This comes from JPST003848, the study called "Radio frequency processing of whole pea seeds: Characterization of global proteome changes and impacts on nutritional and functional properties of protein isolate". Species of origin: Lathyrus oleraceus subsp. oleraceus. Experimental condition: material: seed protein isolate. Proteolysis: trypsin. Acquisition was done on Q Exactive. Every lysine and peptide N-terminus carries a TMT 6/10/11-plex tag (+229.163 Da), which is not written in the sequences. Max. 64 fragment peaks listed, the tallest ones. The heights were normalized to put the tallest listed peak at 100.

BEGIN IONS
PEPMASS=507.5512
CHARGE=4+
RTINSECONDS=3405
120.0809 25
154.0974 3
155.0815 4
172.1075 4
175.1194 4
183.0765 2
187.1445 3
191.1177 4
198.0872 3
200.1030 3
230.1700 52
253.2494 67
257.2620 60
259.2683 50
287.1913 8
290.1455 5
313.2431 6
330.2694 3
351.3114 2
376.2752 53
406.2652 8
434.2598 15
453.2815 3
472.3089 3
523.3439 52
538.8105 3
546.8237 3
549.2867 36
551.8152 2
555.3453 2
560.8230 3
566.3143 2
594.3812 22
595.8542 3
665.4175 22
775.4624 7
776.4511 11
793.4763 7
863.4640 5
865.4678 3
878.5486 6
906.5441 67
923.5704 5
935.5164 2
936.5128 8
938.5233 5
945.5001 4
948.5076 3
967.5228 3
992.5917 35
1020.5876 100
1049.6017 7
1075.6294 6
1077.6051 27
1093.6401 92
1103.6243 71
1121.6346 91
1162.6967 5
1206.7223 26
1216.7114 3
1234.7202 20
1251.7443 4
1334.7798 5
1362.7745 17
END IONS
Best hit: GFDKNTIQAAFK 0.99
Modified residues: only the fixed ones
Molecular formula: C85[13C]12H154N19[15N]3O24
Monoisotopic mass: 2026.1820 Da
Precursor mass error: -3.1 ppm
Matched intensity: 72%
Peaks accounted for: F immonium at 120.0809 | internal QA-CO at 172.1075 | internal QA at 200.1030 | intact tag at 230.1700 | b1 at 287.1913 | y1 at 376.2752 | a2 at 406.2652 | b2 at 434.2598 | internal KN at 472.3089 | y2 at 523.3439 | b3 at 549.2867 | y3 at 594.3812 | y4 at 665.4175 | y5-NH3 at 776.4511 | y5 at 793.4763 | a4 at 878.5486 | b4 at 906.5441 | a5 at 992.5917 | b5 at 1020.5876 | a6 at 1093.6401 | b6-H2O at 1103.6243 | b6 at 1121.6346 | a7 at 1206.7223 | b7-H2O at 1216.7114 | b7 at 1234.7202 | a8 at 1334.7798 | b8 at 1362.7745